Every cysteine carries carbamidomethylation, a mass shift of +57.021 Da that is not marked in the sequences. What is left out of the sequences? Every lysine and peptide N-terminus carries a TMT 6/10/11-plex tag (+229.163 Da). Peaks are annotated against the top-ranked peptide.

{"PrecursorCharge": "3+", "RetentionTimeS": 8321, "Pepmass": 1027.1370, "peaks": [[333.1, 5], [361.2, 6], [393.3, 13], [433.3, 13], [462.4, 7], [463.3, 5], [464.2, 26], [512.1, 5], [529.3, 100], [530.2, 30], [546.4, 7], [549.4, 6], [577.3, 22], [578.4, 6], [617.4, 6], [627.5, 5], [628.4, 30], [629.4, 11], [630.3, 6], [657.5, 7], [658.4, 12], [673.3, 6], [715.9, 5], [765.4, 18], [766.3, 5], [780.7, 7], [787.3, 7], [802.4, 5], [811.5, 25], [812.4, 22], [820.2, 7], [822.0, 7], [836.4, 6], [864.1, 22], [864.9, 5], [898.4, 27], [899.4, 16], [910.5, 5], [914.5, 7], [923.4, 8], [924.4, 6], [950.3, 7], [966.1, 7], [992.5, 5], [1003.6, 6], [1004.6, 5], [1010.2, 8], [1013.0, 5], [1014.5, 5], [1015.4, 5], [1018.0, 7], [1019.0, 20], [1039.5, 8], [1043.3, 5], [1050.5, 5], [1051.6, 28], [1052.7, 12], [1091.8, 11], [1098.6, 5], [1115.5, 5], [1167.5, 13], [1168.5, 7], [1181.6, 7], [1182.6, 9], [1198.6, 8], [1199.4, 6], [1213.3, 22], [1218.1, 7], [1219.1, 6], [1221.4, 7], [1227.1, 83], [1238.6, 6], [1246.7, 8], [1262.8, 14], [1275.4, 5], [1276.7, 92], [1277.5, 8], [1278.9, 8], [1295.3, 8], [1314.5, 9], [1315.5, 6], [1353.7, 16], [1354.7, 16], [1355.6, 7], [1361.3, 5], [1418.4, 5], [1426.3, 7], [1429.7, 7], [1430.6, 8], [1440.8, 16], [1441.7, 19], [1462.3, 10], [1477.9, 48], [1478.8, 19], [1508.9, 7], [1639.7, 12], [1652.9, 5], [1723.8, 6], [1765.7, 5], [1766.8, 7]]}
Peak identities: y4 (529.3); y5 +V (628.4); y6 +H (765.4); y7 +A (836.4); y8 +S (923.4); y10 +ED (1167.5); y11 +F (1314.5); y12 +D (1429.7); y14 +PI (1639.7); y15^2 +S (864.1); y19^2 (1091.8); y22^2 +GVS (1213.3); b1 +M (361.2); b5 (811.5); b6 +S (898.4); b8 +PW (1181.6); b9 +G (1238.6); b10 +D (1353.7); b11 +S (1440.8); a2 (464.2); y4 13C (530.2); y5 13C (629.4); y6 13C (766.3); b6 13C (899.4); y8 13C (924.4); y10 13C (1168.5); y11 13C (1315.5); b10 13C (1354.7)
Top candidate: MMYGVSPWGDSPIDFEDSAHVPCPR
Certainty: 98%
Not ruled out: none found
PTMs: only the fixed ones; Monoisotopic mass: 3078.3877 Da; Intensity explained: 38%; Cleavages seen: 16 of 24; Protein: Acetyl-CoA carboxylase 1 (ACACA, Q13085); Location: 478-502; Organism: Homo sapiens; Stretches of unproven order: M2-Y3, G4-V5, P7-W8, P12-I13, E16-D17, P22-R25

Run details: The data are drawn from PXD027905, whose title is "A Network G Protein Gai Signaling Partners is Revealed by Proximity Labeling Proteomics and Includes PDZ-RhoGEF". Origin (species): Homo sapiens. The protease used was trypsin. Data were collected with CID fragmentation on Orbitrap Fusion. Fragment masses are of low resolution, good to about 0.5 m/z.